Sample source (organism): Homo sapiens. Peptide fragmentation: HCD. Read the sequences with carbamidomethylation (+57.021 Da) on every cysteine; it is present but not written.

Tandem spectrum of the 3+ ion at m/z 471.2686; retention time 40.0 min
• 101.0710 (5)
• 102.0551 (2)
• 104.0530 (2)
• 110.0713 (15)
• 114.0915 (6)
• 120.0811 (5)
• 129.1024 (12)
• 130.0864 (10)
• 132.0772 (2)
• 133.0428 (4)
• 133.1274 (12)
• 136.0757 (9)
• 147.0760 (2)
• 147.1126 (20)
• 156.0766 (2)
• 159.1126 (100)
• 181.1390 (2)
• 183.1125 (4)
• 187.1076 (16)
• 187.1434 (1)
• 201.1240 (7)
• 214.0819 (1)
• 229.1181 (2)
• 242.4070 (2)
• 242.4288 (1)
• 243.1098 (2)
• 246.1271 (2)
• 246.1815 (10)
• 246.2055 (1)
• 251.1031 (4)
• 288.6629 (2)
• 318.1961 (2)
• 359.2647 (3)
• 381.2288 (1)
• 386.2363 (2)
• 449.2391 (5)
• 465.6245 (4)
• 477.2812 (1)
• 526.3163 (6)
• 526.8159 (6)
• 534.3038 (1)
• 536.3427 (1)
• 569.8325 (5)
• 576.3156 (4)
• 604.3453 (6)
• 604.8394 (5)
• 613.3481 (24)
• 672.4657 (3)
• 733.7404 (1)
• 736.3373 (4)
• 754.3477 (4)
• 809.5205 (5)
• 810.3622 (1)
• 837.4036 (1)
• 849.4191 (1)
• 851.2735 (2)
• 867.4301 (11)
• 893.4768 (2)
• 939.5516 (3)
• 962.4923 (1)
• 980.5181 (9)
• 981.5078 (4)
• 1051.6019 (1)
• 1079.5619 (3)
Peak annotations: 147.1126 y1 +K, 246.1815 y2 +V, 359.2647 y3 +L, 672.4657 y6 +TVL, 809.5205 y7 +H, 526.3163 y10 2+ +GGQ, 569.8325 y11 2+ +S, 613.3481 y12 2+ +S, 187.1076 b2 +SV, 129.1024 y1-H2O, 130.0864 y1-NH3, 604.3453 y12-H2O 2+, 604.8394 y12-NH3 2+, 159.1126 a2, 183.1125 internal TV-H2O, 201.1240 internal TV, 243.1098 internal GGQ, 101.0710 immonium Q, 110.0713 immonium H, 526.8159 y10 2+ iso1
Assignment: SVSSGGQHTVLLVK
Assignment confidence: 0.99
Close rivals: none in contention
Theoretical neutral mass: 1410.7831 Da
Explained intensity: 66%
Protein: Regulator of chromosome condensation (RCC1, P18754)
Taxon: Homo sapiens